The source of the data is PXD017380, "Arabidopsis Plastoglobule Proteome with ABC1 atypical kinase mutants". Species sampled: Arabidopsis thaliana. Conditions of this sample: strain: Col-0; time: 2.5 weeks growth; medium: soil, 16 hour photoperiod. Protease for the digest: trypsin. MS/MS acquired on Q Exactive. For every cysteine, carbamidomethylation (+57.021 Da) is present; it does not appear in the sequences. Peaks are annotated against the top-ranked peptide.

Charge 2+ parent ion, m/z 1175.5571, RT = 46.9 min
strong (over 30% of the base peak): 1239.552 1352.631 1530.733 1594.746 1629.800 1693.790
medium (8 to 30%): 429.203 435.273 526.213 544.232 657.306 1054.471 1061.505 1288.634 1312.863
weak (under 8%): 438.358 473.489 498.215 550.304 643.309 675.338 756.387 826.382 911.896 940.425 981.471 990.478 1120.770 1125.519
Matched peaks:
1594.746: y13
1530.733: y13-64
1239.552: y10
1629.800: y14-64
1693.790: y14
1352.631: y11
544.232: b5
1288.634: y11-64
657.306: b6
429.203: b4
1061.505: y18^2+
435.273: y3
1054.471: y8
526.213: b5-18
990.478: y8-64
1125.519: y9
940.425: y7
756.387: b7
826.382: y6
981.471: b9-17
550.304: y4
Best hit: DIAEDIVNQINANNM[+15.9949]EDIFR
ID confidence: 99%
Mods: oxidation on M15
Chemical formula: C98H156N28O37S
Calculated mass: 2349.0907 Da
Precursor error: +3.8 ppm
Matched intensity: 93%
Neutral mass: 2349.100 Da
Order not shown by the fragments: D1-I2, A3-E4, N8-Q9, M15-E16, I18-R20